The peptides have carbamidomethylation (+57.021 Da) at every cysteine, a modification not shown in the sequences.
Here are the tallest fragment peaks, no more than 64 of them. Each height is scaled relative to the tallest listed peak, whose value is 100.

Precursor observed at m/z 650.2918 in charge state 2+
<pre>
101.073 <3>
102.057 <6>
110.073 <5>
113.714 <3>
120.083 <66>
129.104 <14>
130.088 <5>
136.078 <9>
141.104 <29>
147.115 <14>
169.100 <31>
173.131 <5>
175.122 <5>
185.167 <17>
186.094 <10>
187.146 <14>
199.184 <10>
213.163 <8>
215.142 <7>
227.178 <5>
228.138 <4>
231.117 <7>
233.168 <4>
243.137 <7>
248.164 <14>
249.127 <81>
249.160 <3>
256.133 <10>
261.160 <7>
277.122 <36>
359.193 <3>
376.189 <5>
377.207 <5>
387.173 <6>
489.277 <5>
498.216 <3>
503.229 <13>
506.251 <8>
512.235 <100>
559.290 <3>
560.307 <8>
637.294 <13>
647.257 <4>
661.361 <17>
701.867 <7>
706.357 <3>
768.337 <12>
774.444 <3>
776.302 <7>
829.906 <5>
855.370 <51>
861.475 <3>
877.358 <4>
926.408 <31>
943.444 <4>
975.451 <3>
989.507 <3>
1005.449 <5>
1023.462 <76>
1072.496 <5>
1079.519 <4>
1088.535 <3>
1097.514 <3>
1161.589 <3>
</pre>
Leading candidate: FEPASMMEETK
P(correct): 99%
Molecular formula: C55H86N12O20S2 | Monoisotopic mass: 1298.5523 Da | Mass error: +12.9 ppm | Bond coverage: 9 of 10 | Protein: non-specific serine/threonine protein kinase (pknB, A0AAW9JYJ3) | Residues: 281-291
Fragment annotation: y(1) = 147.115 | y(2) = 248.164 | y(3) = 377.207 | y(4) = 506.251 | y(5) = 637.294 | y(6) = 768.337 | y(7) = 855.370 | y(8) = 926.408 | y(9) = 1023.462 | y(9)^2 = 512.235 | b(2) = 277.122 | y(1)-H2O = 129.104 | y(1)-NH3 = 130.088 | y(3)-H2O = 359.193 | y(9)-H2O = 1005.449 | y(9)-H2O^2 = 503.229 | a(2) = 249.127 | PA-CO internal = 141.104 | PA internal = 169.100 | PAS internal = 256.133 | PASM internal = 387.173 | PASMME internal = 647.257 | immonium E = 102.057 | immonium F = 120.083

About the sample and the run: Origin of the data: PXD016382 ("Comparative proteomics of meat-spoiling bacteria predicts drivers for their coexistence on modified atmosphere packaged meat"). The sample: material: bacterial cells; medium: meat simulation medium; time: exponential growth phase. The digesting enzyme was trypsin. Setup: Q Exactive HF-X, HCD.